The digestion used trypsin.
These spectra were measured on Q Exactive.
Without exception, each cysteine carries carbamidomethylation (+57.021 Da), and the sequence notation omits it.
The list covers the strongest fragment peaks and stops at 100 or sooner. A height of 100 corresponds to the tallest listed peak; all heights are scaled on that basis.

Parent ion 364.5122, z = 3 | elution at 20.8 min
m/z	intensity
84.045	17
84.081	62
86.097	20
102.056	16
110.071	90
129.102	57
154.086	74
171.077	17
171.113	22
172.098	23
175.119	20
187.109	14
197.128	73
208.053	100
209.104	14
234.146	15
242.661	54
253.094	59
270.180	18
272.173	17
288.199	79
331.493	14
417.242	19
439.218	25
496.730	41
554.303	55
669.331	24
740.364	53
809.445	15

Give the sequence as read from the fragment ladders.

Precursor m/z = 364.5122, charge = 3+, neutral mass = 1090.515 Da.

y-ion series, C-terminus onward, starting at 19.018 (water plus a proton):
y1 175.119: +156.101 = R
y2 288.199: +113.080 = L/I
y3 417.242: +129.043 = E
y4 554.303: +137.061 = H
y5 669.331: +115.028 = D
y6 740.364: +71.033 = A
Intact peptide (MH+) less the final y ion: 351.16 = a gap of unknown composition

Reading, N- to C-terminus: <gap 351.16>ADHELR (unresolved stretches are given as masses). Mass does not tell L from I, so L stands for either.

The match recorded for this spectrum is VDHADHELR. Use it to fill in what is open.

351.16 Da is VDH, whose residues add up to 351.154.
Whole peptide: calculated 1090.516 Da, measured 1090.515.

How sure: almost certain
Marked peaks:
84.05	imm E-H2O
86.10	imm L/I
102.06	imm E
110.07	imm H
175.12	y1
187.11	a2
288.20	y2
417.24	y3
439.22	y7²⁺
496.73	y8²⁺
554.30	y4
669.33	y5
740.36	y6